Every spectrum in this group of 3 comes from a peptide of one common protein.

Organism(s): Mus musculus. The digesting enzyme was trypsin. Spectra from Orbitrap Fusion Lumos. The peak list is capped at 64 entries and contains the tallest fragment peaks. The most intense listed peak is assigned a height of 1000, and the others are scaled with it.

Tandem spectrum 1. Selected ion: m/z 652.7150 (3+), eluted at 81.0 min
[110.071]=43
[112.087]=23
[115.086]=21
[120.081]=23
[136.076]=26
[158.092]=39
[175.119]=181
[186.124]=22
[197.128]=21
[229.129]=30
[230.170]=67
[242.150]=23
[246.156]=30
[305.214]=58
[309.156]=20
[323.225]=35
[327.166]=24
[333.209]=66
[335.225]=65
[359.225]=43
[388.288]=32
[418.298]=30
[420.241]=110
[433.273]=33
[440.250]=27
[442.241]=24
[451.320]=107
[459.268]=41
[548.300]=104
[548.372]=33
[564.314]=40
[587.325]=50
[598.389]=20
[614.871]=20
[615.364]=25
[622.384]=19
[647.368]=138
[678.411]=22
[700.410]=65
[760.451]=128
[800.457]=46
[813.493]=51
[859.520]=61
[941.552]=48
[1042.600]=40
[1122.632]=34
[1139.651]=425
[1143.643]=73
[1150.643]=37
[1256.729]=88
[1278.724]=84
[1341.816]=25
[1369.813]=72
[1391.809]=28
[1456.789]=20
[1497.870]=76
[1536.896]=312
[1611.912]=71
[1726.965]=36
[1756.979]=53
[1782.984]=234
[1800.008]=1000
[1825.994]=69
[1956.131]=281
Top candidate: [+304.2071]-DQLRPTQLLQNVAR
Probability: 0.99
Matched peaks: immonium R-NH3 112.087, y1-NH3 158.092, y1 175.119, y2-NH3 229.129, internal QL 242.150, y2 246.156, intact tag 305.214, internal PTQ-H2O 309.156, internal PTQ 327.166, b1 420.241, internal PTQL 440.250, y4-NH3 442.241, y4 459.268, b2 548.300, y5 587.325, y6 700.410, b4-NH3 800.457, y7 813.493, y8 941.552, y9 1042.600, y10-NH3 1122.632, y10 1139.651, b7 1143.643, b8 1256.729, y11-NH3 1278.724, a9 1341.816, b9 1369.813, y12-NH3 1391.809, b10 1497.870, y13 1536.896, b11 1611.912, prec 1956.131

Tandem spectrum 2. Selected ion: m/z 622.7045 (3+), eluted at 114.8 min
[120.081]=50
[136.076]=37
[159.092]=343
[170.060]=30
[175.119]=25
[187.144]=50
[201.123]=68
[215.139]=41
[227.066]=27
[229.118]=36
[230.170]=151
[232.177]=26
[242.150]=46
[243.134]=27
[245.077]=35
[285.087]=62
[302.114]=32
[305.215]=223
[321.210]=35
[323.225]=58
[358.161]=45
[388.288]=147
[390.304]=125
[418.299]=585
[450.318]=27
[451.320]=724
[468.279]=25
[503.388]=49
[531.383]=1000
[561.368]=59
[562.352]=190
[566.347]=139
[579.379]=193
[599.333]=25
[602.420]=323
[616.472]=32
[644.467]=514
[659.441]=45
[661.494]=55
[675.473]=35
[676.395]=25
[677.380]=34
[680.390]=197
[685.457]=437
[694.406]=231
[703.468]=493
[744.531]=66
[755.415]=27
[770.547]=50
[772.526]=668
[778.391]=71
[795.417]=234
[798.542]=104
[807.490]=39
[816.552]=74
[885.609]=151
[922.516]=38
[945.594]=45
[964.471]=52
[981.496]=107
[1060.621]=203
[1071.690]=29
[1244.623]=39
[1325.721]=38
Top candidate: [+304.2071]-LIIQIWDNDK[+304.2071]
Probability: 0.99
Matched peaks: immonium W 159.092, internal IQ 242.150, internal WD 302.114, intact tag 305.215, a1 390.304, b1 418.299, y1 451.320, a2 503.388, b2 531.383, y2 566.347, a3 616.472, b3 644.467, y3 680.390, a4 744.531, b4 772.526, y4-NH3 778.391, y4 795.417, b5 885.609, y5-NH3 964.471, y5 981.496, b6 1071.690

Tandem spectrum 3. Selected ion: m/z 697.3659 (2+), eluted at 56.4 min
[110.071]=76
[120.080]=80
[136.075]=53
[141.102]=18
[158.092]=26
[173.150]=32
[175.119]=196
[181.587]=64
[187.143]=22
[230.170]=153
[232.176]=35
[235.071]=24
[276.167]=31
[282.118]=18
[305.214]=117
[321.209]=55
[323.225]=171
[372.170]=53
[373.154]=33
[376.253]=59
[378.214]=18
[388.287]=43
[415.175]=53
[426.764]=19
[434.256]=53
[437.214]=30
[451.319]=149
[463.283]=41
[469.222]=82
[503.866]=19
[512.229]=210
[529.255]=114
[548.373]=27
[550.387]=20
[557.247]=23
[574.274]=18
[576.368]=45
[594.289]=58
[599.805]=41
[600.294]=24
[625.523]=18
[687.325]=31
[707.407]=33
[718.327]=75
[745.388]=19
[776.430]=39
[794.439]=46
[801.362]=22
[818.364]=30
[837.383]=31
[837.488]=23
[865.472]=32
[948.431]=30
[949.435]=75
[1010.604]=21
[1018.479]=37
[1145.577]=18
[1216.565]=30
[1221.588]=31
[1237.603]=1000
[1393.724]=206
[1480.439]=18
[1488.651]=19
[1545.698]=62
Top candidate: [+304.2071]-ASLMSAPPC[+57.0215]R
Probability: 0.99
Matched peaks: y1-NH3 158.092, y1 175.119, intact tag 305.214, b1 376.253, y3-NH3 415.175, b2 463.283, y4-NH3 512.229, y4 529.255, a3 548.373, b3 576.368, y5 600.294, y6 687.325, b4 707.407, b5-H2O 776.430, b5 794.439, y7 818.364, b6 865.472, y9 1018.479, prec 1393.724

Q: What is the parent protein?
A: Myoferlin (Myof, Q69ZN7).